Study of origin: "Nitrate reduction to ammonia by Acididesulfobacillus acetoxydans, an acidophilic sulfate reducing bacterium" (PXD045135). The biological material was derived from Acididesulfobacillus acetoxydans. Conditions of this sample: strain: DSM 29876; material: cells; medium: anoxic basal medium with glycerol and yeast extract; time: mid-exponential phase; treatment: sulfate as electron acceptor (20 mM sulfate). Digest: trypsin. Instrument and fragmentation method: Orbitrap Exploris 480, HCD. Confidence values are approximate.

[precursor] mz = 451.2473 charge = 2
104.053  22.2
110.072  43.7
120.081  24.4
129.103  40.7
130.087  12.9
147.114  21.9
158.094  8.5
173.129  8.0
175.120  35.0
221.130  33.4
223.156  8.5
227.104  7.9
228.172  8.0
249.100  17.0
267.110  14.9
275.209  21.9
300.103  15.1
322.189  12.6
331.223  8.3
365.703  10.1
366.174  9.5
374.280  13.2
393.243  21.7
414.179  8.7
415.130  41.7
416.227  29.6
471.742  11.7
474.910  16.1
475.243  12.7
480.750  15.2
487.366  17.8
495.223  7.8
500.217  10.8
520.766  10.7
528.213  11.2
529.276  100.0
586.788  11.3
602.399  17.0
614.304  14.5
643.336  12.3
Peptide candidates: {"(pyro)-QGMDLVKK": 0.99}
Elemental formula: C39H68N10O12S
Mass error: +6.8 ppm
Protein: PrkA serine protein kinase C-terminal domain (DEACI_1900, A0A8S0XBH5)
Position in protein: 370-377
Order taken from the database: Q1-M3
Assigned peaks:
104.05	Imm-M
129.10	y1-18
130.09	y1-17
147.11	y1
275.21	y2
300.10	b3
374.28	y3
415.13	b4
487.37	y4
500.22	a5
528.21	b5
602.40	y5